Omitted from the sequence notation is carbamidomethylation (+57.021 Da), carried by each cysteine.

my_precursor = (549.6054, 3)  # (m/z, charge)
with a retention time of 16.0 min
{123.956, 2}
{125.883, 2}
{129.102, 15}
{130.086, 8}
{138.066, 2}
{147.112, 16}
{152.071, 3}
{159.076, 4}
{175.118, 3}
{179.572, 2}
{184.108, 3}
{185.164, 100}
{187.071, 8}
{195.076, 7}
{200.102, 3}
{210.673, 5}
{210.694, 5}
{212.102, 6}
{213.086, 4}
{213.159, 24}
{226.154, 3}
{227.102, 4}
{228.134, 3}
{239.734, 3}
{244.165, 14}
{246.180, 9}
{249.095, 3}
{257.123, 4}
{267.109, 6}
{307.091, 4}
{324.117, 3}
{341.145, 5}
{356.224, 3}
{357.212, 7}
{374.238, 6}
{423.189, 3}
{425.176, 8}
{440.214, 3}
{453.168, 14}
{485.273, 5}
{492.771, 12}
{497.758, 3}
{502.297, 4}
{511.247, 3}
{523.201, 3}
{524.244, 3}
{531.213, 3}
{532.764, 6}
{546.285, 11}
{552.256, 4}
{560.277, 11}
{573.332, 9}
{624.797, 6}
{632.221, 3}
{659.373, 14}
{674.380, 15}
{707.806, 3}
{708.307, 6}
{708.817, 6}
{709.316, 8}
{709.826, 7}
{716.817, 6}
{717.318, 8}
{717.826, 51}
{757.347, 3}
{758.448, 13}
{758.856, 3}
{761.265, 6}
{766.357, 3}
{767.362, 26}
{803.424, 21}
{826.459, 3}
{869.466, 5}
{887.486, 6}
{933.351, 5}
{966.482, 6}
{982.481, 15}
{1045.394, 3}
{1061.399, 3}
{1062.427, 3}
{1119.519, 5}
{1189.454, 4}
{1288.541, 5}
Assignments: {"y1-H2O": 129.102, "y1-NH3": 130.086, "y1": 147.112, "internal GE-CO": 159.076, "a2": 185.164, "internal GE": 187.071, "internal AQ": 200.102, "b2": 213.159, "internal QV": 228.134, "y2": 246.180, "internal QQ": 257.123, "y3-NH3": 357.212, "y3": 374.238, "y4-NH3": 485.273, "y4": 502.297, "y9^2+": 560.277, "y5": 573.332, "y10^2+": 624.797, "y6": 674.380, "y12-H2O^2+": 708.817, "y12-NH3^2+": 709.316, "y12^2+": 717.826, "y13-NH3^2+": 758.856, "y13^2+": 767.362, "y7": 803.424, "y8": 966.482}
Assignment: IVGEEH[Oxidation]YETAQQVK
P(correct): 0.70
Lower-ranked matches: other (confidence 0.30)

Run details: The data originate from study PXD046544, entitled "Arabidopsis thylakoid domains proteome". organism=Arabidopsis thaliana. Sample conditions: strain: Col-0; genotype: wild type; material: thylakoid stroma lamellae fraction. The enzyme used for digestion was trypsin. Instrument used: Q Exactive. Fragmentation used: HCD.